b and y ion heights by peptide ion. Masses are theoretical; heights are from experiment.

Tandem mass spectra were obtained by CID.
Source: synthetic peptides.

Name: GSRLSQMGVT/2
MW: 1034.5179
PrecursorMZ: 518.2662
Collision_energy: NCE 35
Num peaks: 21
219.134 2 y2
251.143 1 b5++
276.155 2 y3
301.162 2 b3
315.172 1 b6++
380.692 1 b7++
407.196 7 y4
409.203 4 b8++
414.246 3 b4
446.239 1 y8++
458.737 100 b9++
489.755 3 y9++
501.278 29 b5
535.254 1 y5
622.286 1 y6
629.337 7 b6
735.371 1 y7
760.377 8 b7
817.398 8 b8
891.472 1 y8
916.467 13 b9

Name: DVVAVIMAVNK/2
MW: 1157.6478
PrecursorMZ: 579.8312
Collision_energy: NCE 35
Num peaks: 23
215.103 22 b2
261.156 25 y2
281.655 2 y5++
314.171 29 b3
338.197 1 y6++
360.224 31 y3
385.208 49 b4
423.249 1 y8++
431.261 68 y4
472.784 17 y9++
484.277 92 b5
522.318 4 y10++
562.302 76 y5
597.361 44 b6
675.386 100 y6
728.401 56 b7
774.454 50 y7
799.438 41 b8
845.491 58 y8
898.507 46 b9
944.560 42 y9
1012.550 9 b10
1043.628 1 y10

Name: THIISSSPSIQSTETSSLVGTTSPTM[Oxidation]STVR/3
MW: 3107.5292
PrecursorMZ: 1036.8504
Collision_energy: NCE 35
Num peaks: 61
352.198 3 b3
363.693 1 b7++
375.235 1 y3
404.205 1 y7++
412.219 1 b8++
447.721 1 y8++
462.267 6 y4
465.282 4 b4
498.245 1 y9++
512.277 1 b10++
548.769 1 y10++
552.314 2 b5
577.280 2 y11++
609.302 3 y5
619.822 1 b12++
626.814 3 y12++
639.346 2 b6
670.346 2 b13++
710.350 2 y6
726.378 8 b7
726.872 8 y14++
734.868 1 b14++
770.388 2 y15++
785.391 3 b15++
807.403 100 y7
820.912 4 y16++
828.907 5 b16++
872.423 4 b17++
894.435 96 y8
910.463 3 b9
995.483 38 y9
1007.010 31 b20++
1023.547 6 b10
1043.502 1 y20++
1057.534 12 b21++
1096.530 31 y10
1100.044 6 y21++
1143.560 10 y22++
1153.552 85 y11
1192.087 8 y23++
1235.603 7 y24++
1238.638 2 b12
1250.624 1 b25++
1252.620 27 y12
1324.142 8 b26++
1365.704 3 y13
1367.658 3 b27++
1418.182 4 b28++
1435.719 1 y28++
1452.736 3 y14
1467.716 13 b29++
1468.728 7 b14
1539.768 1 y15
1569.776 1 b15
1640.816 1 y16
1656.807 2 b16
1743.840 2 b17
1769.859 1 y17
1856.924 3 b18
1955.992 2 b19
1957.938 1 y19

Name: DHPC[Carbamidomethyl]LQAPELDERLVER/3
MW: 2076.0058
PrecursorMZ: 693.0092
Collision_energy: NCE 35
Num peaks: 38
202.119 1 y3++
253.093 100 b2
304.162 4 y2
312.134 3 b5++
336.711 15 y5++
350.146 5 b3
376.163 4 b6++
401.233 88 y6++
403.230 9 y3
458.746 10 y7++
460.208 5 b8++
510.177 11 b4
515.288 32 y8++
516.314 11 y4
581.271 11 b10++
623.261 20 b5
628.336 91 y10++
663.854 71 y11++
672.415 53 y5
703.306 7 b12++
727.884 34 y12++
781.357 13 b13++
784.426 98 y13++
801.458 31 y6
822.356 18 b7
887.433 15 b15++
916.485 14 y7
919.409 7 b8
951.954 34 b16++
981.497 6 y16++
1029.569 6 y8
1048.452 12 b9
1158.611 5 y9
1161.536 2 b10
1255.664 5 y10
1276.563 16 b11
1326.701 1 y11
1405.605 1 b12

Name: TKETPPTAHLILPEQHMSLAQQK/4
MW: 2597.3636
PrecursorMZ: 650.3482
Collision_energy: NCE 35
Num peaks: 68
202.119 1 y3++
230.150 8 b2
275.171 1 y2
279.150 1 b5++
294.179 1 y5++
357.519 1 y9+++
359.193 7 b3
359.529 7 b10+++
378.200 1 b7++
397.224 2 b11+++
403.215 2 y7++
403.230 2 y3
413.719 1 b8++
434.919 1 b12+++
460.240 9 b4
467.270 2 b13+++
470.578 1 y12+++
471.745 11 y8++
474.267 6 y4
482.248 12 b9++
508.273 1 y13+++
510.284 1 b14+++
535.774 11 y9++
538.790 18 b10++
545.968 1 y14+++
557.293 4 b5
587.351 6 y5
591.654 12 y15+++
595.332 10 b11++
598.656 14 b16+++
600.296 7 y10++
615.333 14 y16+++
654.346 1 b6
671.347 5 b18+++
674.383 20 y6
700.401 2 b13++
705.364 18 y12++
709.042 2 b19+++
713.717 100 y19+++
732.721 6 b20+++
747.400 25 y20+++
755.393 3 b7
761.906 30 y13++
764.922 21 b14++
775.407 5 b21+++
790.414 53 y21+++
805.424 14 y7
818.448 33 y14++
826.430 3 b8
828.951 9 b15++
833.113 1 y22+++
886.977 10 y15++
922.496 4 y16++
942.483 7 y8
963.489 4 b9
973.020 1 y17++
1006.517 1 b18++
1021.546 8 y18++
1070.073 4 y19++
1070.541 5 y9
1098.578 1 b20++
1162.607 1 b21++
1189.658 1 b11
1199.584 1 y10
1296.636 1 y11
1302.742 1 b12
1409.721 1 y12
1522.805 1 y13